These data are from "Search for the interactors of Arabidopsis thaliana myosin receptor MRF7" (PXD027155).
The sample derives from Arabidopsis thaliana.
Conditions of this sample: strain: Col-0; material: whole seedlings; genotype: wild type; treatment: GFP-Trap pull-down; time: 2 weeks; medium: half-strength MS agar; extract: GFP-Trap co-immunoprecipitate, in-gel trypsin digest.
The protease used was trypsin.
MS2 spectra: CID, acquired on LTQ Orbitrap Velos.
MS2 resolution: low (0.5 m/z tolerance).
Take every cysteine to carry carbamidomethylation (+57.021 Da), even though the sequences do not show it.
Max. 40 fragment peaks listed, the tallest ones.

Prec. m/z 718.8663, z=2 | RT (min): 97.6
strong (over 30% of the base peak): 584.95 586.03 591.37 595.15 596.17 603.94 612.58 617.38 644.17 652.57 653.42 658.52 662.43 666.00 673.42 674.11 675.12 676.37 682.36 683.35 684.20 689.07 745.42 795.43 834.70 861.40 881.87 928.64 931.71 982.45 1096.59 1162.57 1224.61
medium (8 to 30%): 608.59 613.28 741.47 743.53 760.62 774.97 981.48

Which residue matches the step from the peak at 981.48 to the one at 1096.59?
The gap equals 115.11 and corresponds to aspartate (D), which has a residue mass of 115.03.

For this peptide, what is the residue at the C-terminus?
Lysine (K)

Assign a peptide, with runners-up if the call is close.
#1 IVQDWTPWYTK: 99%

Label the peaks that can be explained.
y_9++ (613.28) | y_10++ (662.43) | b_6 (743.53) | y_6 (795.43) | y_7 (981.48) | y_8 (1096.59) | y_9 (1224.61)

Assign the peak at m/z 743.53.
The peak at m/z 743.53 belongs to b_6, i.e. the first 6 residues (IVQDWT), charge 1+.

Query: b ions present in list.
b6.

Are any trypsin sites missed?
Missed cleavages: none.